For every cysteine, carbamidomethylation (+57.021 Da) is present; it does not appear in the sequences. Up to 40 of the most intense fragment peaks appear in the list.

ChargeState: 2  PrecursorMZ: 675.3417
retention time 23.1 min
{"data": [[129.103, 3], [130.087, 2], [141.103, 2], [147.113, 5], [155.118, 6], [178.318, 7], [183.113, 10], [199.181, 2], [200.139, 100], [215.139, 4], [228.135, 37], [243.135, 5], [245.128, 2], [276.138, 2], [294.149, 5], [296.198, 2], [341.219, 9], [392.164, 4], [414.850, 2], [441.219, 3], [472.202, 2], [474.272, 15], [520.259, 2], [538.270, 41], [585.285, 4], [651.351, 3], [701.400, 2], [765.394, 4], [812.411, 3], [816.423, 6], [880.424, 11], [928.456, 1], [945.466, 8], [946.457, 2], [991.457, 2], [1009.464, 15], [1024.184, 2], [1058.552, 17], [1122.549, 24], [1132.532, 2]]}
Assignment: NILEDNLPFM[Oxidation]K, probability 99%
Modified residues: oxidation on M10
Molecular formula: C60H96N14O19S
Calculated monoisotopic mass: 1348.6697 Da
Error: -0.6 ppm
Share of listed intensity explained: 90%
Cleavages seen: 9 of 10
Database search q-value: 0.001
Observed mass: 1348.669 Da
Order not shown by the fragments: N1-I2
Annotation: y1-18 (129.103), y1-17 (130.087), y1 (147.113), a2 (200.139), int LE-28 (215.139), b2 (228.135), int LE (243.135), int PF (245.128), y2-18 (276.138), y2 (294.149), b3 (341.219), int PFM[Oxidation] (392.164), y3 (441.219), int LEDN (472.202), y4-64 (474.272), y4-18 (520.259), y4 (538.270), b5 (585.285), y5 (651.351), y6-64 (701.400), y6 (765.394), b7 (812.411), y7-64 (816.423), y7 (880.424), y8-64 (945.466), y8-18 (991.457), y8 (1009.464), y9-64 (1058.552), y9 (1122.549)

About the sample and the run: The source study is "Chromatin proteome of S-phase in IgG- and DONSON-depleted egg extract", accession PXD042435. Sample source (organism): Xenopus laevis. Sample conditions: material: egg extract replicating chromatin; fraction: band 04. Enzyme: trypsin. Instrument = Orbitrap Fusion Lumos.